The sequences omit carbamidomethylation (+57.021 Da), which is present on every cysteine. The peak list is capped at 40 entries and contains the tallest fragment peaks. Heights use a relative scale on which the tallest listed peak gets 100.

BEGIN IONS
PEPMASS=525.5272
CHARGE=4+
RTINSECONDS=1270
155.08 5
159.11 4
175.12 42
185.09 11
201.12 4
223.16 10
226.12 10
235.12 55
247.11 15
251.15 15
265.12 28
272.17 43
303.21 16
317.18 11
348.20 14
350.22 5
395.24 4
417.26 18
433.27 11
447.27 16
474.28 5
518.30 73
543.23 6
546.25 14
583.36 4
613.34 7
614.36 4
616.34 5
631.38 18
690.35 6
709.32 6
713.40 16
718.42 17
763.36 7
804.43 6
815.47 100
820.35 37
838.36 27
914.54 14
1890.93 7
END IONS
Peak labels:
- 175.12: y1
- 185.09: int(PS)
- 201.12: int(SI)
- 223.16: int(HL-CO)
- 235.12: int(PH)
- 251.15: int(HL)
- 265.12: a2
- 303.21: y2
- 348.20: int(PHL)
- 350.22: int(HLV)
- 417.26: y3
- 447.27: int(PHLV)
- 518.30: y4
- 614.36: y5-NH3
- 631.38: y5
- 718.42: y6
- 815.47: y7
- 820.35: b8-H2O
- 838.36: b8
- 914.54: y8
Best candidate: EYAGSKSDPHLVPSITNKR
Certainty: high, 99%
Chemical formula: C91H147N27O30
Monoisotopic mass: 2098.0807 Da
Mass error: -0.5 ppm
Bond coverage: 9 of 18
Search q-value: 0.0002
Observed mass: 2098.080 Da
Residues the ladder does not order: E1-D8, P9-L11

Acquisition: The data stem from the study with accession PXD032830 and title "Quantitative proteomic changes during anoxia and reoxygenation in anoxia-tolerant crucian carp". Sample details: organism: Carassius carassius. Digestion enzyme: trypsin. Tandem mass spectra were obtained on Q Exactive.